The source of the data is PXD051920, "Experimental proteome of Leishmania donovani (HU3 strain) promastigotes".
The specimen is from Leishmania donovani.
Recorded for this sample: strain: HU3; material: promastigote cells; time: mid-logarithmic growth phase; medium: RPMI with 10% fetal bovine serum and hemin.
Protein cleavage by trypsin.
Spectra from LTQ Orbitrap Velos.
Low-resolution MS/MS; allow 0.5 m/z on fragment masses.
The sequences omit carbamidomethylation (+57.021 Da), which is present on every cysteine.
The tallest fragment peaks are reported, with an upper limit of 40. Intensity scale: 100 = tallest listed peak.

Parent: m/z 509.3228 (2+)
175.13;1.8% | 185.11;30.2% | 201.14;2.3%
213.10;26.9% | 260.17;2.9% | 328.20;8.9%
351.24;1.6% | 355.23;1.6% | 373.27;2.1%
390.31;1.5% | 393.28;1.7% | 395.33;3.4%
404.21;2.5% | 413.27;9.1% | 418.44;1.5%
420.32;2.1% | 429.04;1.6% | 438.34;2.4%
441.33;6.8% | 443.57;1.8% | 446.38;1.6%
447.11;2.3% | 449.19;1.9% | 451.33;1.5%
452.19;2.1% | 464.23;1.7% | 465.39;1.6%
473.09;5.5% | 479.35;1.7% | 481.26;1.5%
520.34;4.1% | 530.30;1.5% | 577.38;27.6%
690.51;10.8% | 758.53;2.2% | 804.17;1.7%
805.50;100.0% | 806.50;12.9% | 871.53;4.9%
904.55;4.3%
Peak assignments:
| m/z | ion |
|---|---|
| 260.17 | y2 +LK |
| 373.27 | y3 +I |
| 520.34 | y4 +F |
| 577.38 | y5 +G |
| 690.51 | y6 +I |
| 805.50 | y7 +D |
| 904.55 | y8 +V |
| 213.10 | b2 +LV |
| 328.20 | b3 +D |
| 441.33 | b4 +I |
| 758.53 | b7 +GFI |
| 871.53 | b8 +L |
| 185.11 | a2 |
| 413.27 | a4 |
| 806.50 | y7 M+1 |
Proposed peptides:
1) LVDIGFILK, probability 0.99
Molecular formula: C50H84N10O12
Monoisotopic mass: 1016.6270 Da
Precursor error: +4.0 ppm
Share of listed intensity explained: 83%
Bond coverage: 8 of 8
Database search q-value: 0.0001
Protein: ATP-dependent 6-phosphofructokinase (pfk, Q9BIC6)
Precursor neutral mass: 1016.631 Da
Residues the ladder does not order: none